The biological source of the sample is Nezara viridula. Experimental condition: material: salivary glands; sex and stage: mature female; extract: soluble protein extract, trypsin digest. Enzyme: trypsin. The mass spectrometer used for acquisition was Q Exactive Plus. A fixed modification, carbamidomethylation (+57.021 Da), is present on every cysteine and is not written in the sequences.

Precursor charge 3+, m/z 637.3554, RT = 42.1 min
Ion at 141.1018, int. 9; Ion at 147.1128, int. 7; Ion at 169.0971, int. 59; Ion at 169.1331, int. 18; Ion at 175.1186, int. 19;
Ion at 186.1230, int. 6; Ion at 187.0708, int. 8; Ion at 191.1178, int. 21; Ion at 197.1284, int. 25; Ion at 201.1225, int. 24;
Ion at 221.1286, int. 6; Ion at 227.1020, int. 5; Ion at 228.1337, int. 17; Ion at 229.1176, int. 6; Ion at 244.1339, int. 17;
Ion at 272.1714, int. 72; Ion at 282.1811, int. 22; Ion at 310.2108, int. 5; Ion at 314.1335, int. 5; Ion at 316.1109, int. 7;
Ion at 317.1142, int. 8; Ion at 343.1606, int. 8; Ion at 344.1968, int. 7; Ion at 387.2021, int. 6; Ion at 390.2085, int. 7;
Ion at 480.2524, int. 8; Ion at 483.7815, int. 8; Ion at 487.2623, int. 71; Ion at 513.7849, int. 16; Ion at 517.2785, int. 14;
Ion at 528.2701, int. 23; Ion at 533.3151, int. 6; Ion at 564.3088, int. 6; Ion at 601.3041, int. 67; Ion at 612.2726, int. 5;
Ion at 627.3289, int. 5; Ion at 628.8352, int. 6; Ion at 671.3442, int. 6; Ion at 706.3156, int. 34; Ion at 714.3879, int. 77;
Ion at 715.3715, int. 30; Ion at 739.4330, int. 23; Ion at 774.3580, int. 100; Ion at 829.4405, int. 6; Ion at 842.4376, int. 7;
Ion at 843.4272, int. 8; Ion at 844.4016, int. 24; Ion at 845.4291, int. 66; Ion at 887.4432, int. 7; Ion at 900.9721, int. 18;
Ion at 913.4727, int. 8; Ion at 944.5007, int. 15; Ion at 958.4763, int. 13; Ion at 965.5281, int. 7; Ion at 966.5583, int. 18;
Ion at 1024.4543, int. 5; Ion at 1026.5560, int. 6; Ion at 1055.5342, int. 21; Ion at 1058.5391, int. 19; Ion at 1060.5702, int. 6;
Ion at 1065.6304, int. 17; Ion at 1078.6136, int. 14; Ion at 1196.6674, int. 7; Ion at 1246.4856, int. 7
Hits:
* IKDAPTIINVMINPSAGR (confident, 99%)
Formula: C83H144N24O25S
Share of listed intensity explained: 37%
Bonds covered: 9 of 17
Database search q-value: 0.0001
Organism: Nezara viridula
Neutral mass: 1909.044 Da
Peak annotations: 175.12: y1 | 244.13: y5^2 | 344.20: int VMI | 390.21: y4 | 483.78: b9^2 | 487.26: y5 | 533.32: b10^2 | 601.30: y6 | 714.39: y7 | 739.43: b7 | 845.43: y8 | 944.50: y9 | 966.56: b9 | 1058.54: y10 | 1065.63: b10 | 1196.67: b11